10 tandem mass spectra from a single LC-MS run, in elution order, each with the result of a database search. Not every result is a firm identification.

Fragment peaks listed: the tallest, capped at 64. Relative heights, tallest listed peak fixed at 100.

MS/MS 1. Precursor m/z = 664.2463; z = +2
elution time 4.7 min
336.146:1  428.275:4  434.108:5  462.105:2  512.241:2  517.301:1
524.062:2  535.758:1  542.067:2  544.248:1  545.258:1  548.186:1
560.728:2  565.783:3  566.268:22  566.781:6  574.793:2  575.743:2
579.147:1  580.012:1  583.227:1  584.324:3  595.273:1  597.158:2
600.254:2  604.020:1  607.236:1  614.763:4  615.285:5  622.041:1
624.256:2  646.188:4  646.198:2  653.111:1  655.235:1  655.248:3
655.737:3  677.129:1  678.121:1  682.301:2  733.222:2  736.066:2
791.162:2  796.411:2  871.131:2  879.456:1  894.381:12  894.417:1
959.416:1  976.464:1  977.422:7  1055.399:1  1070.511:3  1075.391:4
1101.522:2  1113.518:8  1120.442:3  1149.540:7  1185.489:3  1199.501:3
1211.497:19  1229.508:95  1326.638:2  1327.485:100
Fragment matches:
  428.275 y3
  434.108 b3
  584.324 y5-98
  595.273 y4
  646.188 b5
  655.235 parent-18(2+)
  655.737 parent-17(2+)
  682.301 y5
  733.222 b6
  796.411 y7-98
  894.381 y7
  977.422 y8-98
  1055.399 b9-98
  1075.391 y8
  1327.485 parent
Top candidate: HDT(ph)PDSS(ph)PRR (prob. 0.90)
Mass error: +1.9 ppm

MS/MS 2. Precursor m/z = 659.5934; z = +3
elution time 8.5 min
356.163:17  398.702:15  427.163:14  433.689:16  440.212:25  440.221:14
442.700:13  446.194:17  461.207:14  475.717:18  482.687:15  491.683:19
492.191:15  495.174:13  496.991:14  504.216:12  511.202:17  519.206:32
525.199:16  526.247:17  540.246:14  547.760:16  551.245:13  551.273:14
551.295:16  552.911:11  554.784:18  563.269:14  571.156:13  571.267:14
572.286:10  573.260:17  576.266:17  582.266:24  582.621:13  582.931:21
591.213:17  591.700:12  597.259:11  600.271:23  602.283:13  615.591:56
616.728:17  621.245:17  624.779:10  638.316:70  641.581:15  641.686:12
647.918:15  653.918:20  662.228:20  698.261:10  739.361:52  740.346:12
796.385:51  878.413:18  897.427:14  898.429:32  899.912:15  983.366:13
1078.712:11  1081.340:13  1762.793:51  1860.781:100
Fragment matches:
  398.702 y8(2+)
  440.212 y9-18(2+)
  491.683 b9-98(2+)
  547.760 y11-98(2+)
  551.273 y5
  600.271 b6-98
  621.245 b12-98(2+)
  638.316 y6
  653.918 parent-17(3+)
  698.261 b6
  739.361 y7
  796.385 y8
  897.427 y9
Top candidate: S(ph)RTGSESS(ph)QTGTSTTSSR (prob. 0.30); else SRTGS(ph)ESS(ph)QTGTSTTSSR (prob. 0.20); else S(ph)RTGSES(ph)SQTGTSTTSSR (prob. 0.10); else SRT(ph)GSESS(ph)QTGTSTTSSR (prob. 0.10)
Positional isomers that this scan does not fully resolve.

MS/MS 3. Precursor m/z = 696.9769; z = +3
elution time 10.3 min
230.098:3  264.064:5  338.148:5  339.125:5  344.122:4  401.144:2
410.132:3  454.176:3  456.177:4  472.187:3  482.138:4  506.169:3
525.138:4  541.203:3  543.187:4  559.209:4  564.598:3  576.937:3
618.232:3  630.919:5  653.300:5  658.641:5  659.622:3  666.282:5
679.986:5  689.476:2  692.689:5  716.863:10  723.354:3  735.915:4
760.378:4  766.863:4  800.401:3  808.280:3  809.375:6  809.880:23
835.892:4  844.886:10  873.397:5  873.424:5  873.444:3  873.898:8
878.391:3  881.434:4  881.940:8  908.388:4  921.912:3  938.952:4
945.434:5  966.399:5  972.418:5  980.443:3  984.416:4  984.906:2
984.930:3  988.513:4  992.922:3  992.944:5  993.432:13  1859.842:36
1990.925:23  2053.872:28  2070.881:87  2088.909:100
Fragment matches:
  344.122 b3
  401.144 b4
  454.176 b5-18
  472.187 b5
  541.203 b6-18
  559.209 b6
  716.863 y13-98(2+)
  760.378 y14-98(2+)
  809.375 y14(2+)
  835.892 y15-18(2+)
  844.886 y15(2+)
  873.397 y16(2+)
  873.898 y16(2+) M+1
  881.434 y17-98(2+)
  881.940 y17-98(2+) M+1
  921.912 y17-17(2+)
  938.952 y18-98(2+)
  1859.842 y17
  2088.909 parent
Top candidate: NDNGASGQTSESIKKS(ph)EEK (prob. 0.45); else NDNGASGQTSES(ph)IKKSEEK (prob. 0.25); else NDNGASGQTS(ph)ESIKKSEEK (prob. 0.10); else NDNGASGQT(ph)SESIKKSEEK (prob. 0.05)
Positional isomers that this scan does not fully resolve.

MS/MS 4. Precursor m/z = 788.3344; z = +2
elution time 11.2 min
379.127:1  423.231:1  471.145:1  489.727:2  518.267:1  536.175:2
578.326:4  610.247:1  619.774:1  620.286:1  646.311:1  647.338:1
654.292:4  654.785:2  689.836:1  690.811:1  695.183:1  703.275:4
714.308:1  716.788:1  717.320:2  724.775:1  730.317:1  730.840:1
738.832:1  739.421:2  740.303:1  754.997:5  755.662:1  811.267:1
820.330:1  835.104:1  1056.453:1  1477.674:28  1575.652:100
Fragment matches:
  536.175 b5-18
  578.326 y5
  619.774 y11(2+)
  654.292 y12-98(2+)
  703.275 y12(2+)
  1056.453 b10-98
  1575.652 parent
Top candidate: VAS(ph)DTEEADRTSSK (prob. 0.85)
Mass error: +5.2 ppm

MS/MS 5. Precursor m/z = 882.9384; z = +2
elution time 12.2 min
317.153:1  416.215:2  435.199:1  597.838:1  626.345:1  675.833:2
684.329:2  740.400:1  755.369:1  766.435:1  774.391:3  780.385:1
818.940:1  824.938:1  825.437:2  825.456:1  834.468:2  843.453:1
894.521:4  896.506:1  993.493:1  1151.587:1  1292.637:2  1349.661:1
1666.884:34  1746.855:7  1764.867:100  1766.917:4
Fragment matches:
  416.215 b4
  597.838 y12-98(2+)
  626.345 y13-98(2+)
  684.329 b8-18
  755.369 b9-18
  780.385 y15-17(2+)
  894.521 y8-98
  1292.637 y12
  1349.661 y13
  1764.867 parent
Top candidate: TSQVGAASAPAKES(ph)PRK (prob. 0.55)

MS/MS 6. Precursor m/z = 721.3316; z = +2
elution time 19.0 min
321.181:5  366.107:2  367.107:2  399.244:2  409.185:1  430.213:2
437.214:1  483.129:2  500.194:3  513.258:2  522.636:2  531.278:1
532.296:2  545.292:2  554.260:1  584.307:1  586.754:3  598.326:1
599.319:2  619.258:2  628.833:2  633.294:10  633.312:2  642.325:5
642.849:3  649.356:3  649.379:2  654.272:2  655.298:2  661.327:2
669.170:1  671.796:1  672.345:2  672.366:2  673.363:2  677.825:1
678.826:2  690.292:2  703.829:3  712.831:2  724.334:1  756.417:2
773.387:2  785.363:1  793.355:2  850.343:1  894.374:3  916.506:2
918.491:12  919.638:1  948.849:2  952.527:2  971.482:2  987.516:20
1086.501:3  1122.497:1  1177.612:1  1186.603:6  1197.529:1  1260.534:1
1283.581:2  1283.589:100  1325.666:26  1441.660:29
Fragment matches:
  321.181 y3
  366.107 internal PTS(ph)
  531.278 y5-17
  598.326 internal PTATNI
  628.833 y13-98(2+)
  633.294 y12-18(2+)
  649.356 y6
  672.345 parent-98(2+)
  677.825 y13(2+)
  712.831 parent-17(2+)
  894.374 b9
  918.491 y9
  987.516 y10-98
  1283.589 y12
Top candidate: SAPTS(ph)PTATNISSK (prob. 0.95)
Mass error: -0.8 ppm

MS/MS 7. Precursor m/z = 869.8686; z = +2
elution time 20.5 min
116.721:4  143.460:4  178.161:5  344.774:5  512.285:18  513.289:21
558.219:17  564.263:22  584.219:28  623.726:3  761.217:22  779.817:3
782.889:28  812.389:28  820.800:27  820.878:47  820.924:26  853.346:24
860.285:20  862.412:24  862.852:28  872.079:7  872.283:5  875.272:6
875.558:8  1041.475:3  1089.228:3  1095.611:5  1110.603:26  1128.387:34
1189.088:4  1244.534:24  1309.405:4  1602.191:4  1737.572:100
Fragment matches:
  512.285 y4
  820.878 parent-98(2+)
  1128.387 b10
Top candidate: S(ph)ENNSSNSDIVHVEK (prob. 0.25); else SENNSSNS(ph)DIVHVEK (prob. 0.15); else SENNSS(ph)NSDIVHVEK (prob. 0.10); else SENNS(ph)SNSDIVHVEK (prob. 0.10)
Positional isomers that this scan does not fully resolve.

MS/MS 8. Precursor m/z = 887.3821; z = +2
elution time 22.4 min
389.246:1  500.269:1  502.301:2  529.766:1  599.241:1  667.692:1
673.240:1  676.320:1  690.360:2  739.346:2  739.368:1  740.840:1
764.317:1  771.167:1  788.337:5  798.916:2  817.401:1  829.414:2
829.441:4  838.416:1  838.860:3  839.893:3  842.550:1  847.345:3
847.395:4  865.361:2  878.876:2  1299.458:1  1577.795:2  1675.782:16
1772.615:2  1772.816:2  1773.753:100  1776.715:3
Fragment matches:
  502.301 y4
  676.320 y11(2+)
  739.346 y13-98(2+)
  788.337 y13(2+)
  829.441 y7
  847.345 b8-98
  878.876 parent-17(2+)
  1773.753 parent
Top candidate: TPGS(ph)RQAS(ph)PTEVVER (prob. 0.85)
Mass error: +0.0 ppm

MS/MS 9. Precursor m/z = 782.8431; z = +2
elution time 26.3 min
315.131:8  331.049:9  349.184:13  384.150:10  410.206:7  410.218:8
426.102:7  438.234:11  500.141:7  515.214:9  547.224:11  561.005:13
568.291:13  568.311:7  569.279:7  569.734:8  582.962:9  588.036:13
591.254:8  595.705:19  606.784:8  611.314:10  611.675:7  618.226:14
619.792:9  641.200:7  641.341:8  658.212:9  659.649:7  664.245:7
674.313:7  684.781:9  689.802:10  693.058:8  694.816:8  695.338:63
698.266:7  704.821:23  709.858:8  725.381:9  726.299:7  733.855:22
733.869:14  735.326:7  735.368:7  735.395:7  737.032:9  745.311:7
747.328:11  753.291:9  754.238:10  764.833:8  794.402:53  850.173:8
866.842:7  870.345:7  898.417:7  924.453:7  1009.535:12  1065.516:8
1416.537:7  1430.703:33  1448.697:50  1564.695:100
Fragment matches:
  315.131 b4-18
  349.184 y3-18
  438.234 y4
  500.141 b5
  611.314 y12-98(2+)
  658.212 b7
  694.816 y13-18(2+)
  695.338 y6
  733.855 parent-98(2+)
  747.328 y14(2+)
  753.291 b8-18
  794.402 y7
  870.345 b9
  1564.695 parent
Top candidate: ASSSS(ph)GTIVQEAYGK (prob. 0.40); else ASSS(ph)SGTIVQEAYGK (prob. 0.35); else ASS(ph)SSGTIVQEAYGK (prob. 0.10); else ASSSSGT(ph)IVQEAYGK (prob. 0.05)
Positional isomers that this scan does not fully resolve.

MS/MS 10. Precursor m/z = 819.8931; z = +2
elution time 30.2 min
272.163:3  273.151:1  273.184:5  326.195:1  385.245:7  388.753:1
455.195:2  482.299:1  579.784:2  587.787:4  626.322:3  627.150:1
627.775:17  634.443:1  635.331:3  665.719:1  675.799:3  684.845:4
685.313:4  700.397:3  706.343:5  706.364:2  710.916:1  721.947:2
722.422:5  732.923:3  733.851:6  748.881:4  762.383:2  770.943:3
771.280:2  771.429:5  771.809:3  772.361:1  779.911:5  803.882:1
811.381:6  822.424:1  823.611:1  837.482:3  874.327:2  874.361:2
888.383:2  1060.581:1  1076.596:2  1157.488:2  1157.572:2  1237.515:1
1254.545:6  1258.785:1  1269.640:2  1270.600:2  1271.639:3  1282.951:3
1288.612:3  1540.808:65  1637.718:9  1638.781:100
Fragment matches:
  272.163 b3
  385.245 b4
  482.299 b5
  627.775 y10(2+)
  675.799 b12-17(2+)
  706.343 y5
  733.851 y12(2+)
  811.381 parent-17(2+)
  1157.488 y9
  1237.515 y10-17
  1254.545 y10
  1269.640 b12-98
  1638.781 parent
Top candidate: TAVIPINGS(ph)PRT(ph)PR (prob. 0.90)
Mass error: +1.5 ppm

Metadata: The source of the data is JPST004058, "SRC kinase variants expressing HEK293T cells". Source species: Homo sapiens. HEK293T cells expressing GFP-fused SRC kinase domain variants were compared with GFP-only control cells. Phosphopeptides were enriched and analysed by phosphoproteomics to study the effects of the variants. Enzyme used for proteolysis: trypsin.